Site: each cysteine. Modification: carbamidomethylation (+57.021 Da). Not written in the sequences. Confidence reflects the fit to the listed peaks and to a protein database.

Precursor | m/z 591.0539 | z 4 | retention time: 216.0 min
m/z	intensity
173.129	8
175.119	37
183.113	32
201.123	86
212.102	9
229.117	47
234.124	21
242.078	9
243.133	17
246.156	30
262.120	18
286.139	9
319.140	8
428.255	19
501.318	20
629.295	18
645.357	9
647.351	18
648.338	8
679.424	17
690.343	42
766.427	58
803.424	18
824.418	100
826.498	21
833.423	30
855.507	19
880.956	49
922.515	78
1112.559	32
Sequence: LDGSDLLGDLHLAAHWTNSGIR (confidence 0.90)
Modifications: none; Elemental formula: C103H161N31O33; Theoretical neutral mass: 2360.1873 Da; Error: -0.3 ppm; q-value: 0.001; Species: Pseudomonas putida; Precursor neutral mass: 2360.186 Da; Order not fixed by the main ion series: L1-D2, S4-L6, G8-L12, A13-H15, T17-I21
What each peak is:
175.119,y1
201.123,a2
229.117,b2
286.139,b3
647.351,y6
824.418,y15++
833.423,y7
880.956,y16++
1112.559,y10

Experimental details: Taxon: Pseudomonas putida KT2440. Cells grown in M9 glucose + casamino acids to mid-log (OD580 ~1.0); whole-cell proteome trypsin digested; label-free LC-MS/MS on Agilent 1200 nanoLC with LTQ Orbitrap XL; MaxQuant/Perseus quantification. Sample conditions: strain: PaW85 (KT2440 isogenic); material: whole cells; genotype: truA deletion; medium: M9 glucose + casamino acids; time: mid-log phase. Cleaved with trypsin. Acquired on LTQ Orbitrap XL.